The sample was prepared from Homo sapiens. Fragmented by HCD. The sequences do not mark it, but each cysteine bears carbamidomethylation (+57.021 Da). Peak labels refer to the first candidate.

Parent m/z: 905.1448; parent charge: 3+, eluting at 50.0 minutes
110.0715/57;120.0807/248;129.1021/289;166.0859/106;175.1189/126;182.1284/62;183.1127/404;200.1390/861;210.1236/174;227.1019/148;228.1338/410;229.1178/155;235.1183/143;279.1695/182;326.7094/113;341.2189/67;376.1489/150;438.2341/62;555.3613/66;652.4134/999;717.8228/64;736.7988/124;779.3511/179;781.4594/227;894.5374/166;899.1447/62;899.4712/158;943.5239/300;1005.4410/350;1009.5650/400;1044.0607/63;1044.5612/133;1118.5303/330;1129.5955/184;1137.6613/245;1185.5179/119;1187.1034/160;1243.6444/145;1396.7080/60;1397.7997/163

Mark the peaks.
120.0807 is immonium F; 175.1189 is y1; 200.1390 is a2; 210.1236 is b2-H2O; 227.1019 is int EP; 228.1338 is b2; 229.1178 is int LD; 326.7094 is y6++; 341.2189 is b3; 376.1489 is int PYD; 438.2341 is b4-H2O; 555.3613 is y5; 652.4134 is y6; 781.4594 is y7; 894.5374 is y8; 899.1447 is precursor-H2O+++; 899.4712 is precursor-NH3+++; 943.5239 is y16++; 1009.5650 is y9; 1044.0607 is y18++; 1044.5612 is y18++ M+1; 1129.5955 is y20++; 1137.6613 is y10; 1185.5179 is b11-H2O; 1187.1034 is y21++; 1243.6444 is y22++; 1397.7997 is y12

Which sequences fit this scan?
#1 QVLDGNSNPYDIFLKDLEPPIVAR (99%)

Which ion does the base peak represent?
The peak at m/z 652.4134 is assigned to y6, which represents the last 6 residues (PPIVAR), charge 1+.

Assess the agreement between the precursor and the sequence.
Error in ppm: +0.1 (calculated m/z 905.1447).